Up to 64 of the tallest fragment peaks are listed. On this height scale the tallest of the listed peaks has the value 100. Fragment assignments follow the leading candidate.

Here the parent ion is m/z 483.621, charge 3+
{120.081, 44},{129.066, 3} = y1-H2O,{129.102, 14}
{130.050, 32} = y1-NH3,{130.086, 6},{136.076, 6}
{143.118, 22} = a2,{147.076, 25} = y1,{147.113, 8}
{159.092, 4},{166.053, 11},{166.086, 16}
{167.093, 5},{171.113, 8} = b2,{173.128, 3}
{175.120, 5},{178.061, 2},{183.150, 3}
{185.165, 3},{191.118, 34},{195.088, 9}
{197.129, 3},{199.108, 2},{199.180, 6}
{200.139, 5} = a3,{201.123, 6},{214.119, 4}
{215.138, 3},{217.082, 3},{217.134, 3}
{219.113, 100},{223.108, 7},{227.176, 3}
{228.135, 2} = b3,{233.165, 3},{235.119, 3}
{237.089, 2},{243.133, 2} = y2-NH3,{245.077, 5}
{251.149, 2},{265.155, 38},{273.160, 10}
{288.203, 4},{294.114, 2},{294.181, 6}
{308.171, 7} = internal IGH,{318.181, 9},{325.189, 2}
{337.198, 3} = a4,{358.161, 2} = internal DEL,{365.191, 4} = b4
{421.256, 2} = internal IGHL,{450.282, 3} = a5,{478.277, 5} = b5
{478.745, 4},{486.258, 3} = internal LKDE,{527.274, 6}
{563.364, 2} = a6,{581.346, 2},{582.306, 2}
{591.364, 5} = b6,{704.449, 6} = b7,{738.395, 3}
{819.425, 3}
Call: GIGHLLLKDELLQ (prob. 0.99)
Modified residues: none
Cleavages seen: 7 of 12
Species: Mus musculus
Neutral mass: 1447.841 Da
Cleavage: one end was not made by the enzyme
Order not fixed by the main ion series: G1-I2, K8-L12

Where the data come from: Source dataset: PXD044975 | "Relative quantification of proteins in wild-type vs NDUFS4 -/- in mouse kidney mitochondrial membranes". Sample organism: Mus musculus. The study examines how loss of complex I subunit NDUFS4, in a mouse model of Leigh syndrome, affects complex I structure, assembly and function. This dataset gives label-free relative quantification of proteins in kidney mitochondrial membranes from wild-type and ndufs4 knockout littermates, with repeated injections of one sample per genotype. Conditions of this sample: material: kidney mitochondrial membranes; genotype: wild type; health: healthy; time: age 4-5 weeks. enzyme=trypsin. Measured on Q Exactive HF (HCD).